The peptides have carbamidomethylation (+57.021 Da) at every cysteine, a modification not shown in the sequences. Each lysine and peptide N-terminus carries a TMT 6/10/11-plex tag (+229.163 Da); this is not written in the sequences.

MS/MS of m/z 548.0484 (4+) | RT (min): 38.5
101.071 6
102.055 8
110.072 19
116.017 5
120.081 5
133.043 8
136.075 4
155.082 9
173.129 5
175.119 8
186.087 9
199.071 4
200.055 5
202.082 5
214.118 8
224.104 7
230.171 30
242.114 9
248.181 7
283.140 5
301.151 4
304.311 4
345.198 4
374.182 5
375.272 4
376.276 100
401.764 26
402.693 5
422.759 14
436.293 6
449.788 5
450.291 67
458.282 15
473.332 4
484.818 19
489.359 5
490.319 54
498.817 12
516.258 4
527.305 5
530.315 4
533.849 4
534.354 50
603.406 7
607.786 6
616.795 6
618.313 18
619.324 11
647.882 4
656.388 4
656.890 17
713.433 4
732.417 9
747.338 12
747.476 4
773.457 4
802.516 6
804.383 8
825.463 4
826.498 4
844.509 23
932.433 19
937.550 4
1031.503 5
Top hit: DICEGQVNSLPGSINK (0.99)
Elemental formula: C87[13C]8H159N23[15N]2O31S
Theoretical neutral mass: 2188.1564 Da
Mass error: +3.7 ppm
Share of listed intensity explained: 46%
Species: Rattus norvegicus
Marked peaks:
* 101.071 = Q immonium
* 102.055 = E immonium
* 133.043 = C(cam) immonium
* 224.104 = int PGS-H2O
* 230.171 = cleaved tag
* 242.114 = int PGS
* 283.140 = int VNS-H2O
* 301.151 = int VNS
* 345.198 = b1
* 376.276 = y1
* 422.759 = y6 2+
* 458.282 = b2
* 490.319 = y2
* 603.406 = y3
* 618.313 = b3
* 804.383 = b5
* 826.498 = y6-H2O
* 844.509 = y6
* 932.433 = b6
* 1031.503 = b7

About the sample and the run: The biological source of the sample is Rattus norvegicus. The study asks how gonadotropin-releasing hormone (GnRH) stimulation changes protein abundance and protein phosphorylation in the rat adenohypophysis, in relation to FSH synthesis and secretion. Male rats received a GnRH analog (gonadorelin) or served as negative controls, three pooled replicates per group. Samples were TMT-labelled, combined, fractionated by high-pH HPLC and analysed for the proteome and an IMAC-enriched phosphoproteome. Recorded for this sample: material: adenohypophysis; multiplexed conditions: negative control and GnRH (gonadorelin) treated. The digestion used trypsin. Fragmentation by HCD; spectra measured on Q Exactive HF.